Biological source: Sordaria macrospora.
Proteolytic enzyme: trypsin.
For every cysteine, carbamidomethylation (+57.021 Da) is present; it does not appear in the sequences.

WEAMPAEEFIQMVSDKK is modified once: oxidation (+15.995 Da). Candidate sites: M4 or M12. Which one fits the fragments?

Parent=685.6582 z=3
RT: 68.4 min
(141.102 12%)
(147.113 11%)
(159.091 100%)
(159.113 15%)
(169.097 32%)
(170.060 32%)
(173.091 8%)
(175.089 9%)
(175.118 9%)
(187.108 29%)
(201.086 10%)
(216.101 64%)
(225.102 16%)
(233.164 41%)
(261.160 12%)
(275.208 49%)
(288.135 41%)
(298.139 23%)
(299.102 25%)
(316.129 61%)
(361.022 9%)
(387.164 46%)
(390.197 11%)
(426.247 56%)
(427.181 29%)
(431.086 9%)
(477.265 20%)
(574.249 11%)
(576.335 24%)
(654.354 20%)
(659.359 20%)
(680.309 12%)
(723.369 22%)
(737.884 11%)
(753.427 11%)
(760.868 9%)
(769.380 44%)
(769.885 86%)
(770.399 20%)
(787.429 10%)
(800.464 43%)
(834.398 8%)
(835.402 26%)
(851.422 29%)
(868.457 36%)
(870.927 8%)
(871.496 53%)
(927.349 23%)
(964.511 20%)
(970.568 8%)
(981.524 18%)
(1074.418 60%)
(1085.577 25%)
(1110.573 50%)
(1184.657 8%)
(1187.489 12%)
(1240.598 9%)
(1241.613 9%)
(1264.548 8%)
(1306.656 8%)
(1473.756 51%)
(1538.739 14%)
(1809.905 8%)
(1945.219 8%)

The signal assigned to y6 at 723.369, y13++ at 769.380 and y7 at 851.422 is compatible with M12 and not with M4. M12 is the site: WEAMPAEEFIQM[Oxidation]VSDKK.

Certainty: 99%
Annotation: 147.113 y1, 159.091 imm(W), 187.108 y3-NH3++, 275.208 y2, 288.135 a2, 298.139 internal PAE, 316.129 b2, 387.164 b3, 427.181 internal PAEE, 477.265 y4, 574.249 internal PAEEF, 576.335 y5, 723.369 y6, 760.868 y13-NH3++, 769.380 y13++, 787.429 y7-CH4SO, 834.398 y7-NH3, 851.422 y7, 964.511 y8, 1473.756 y13-CH4SO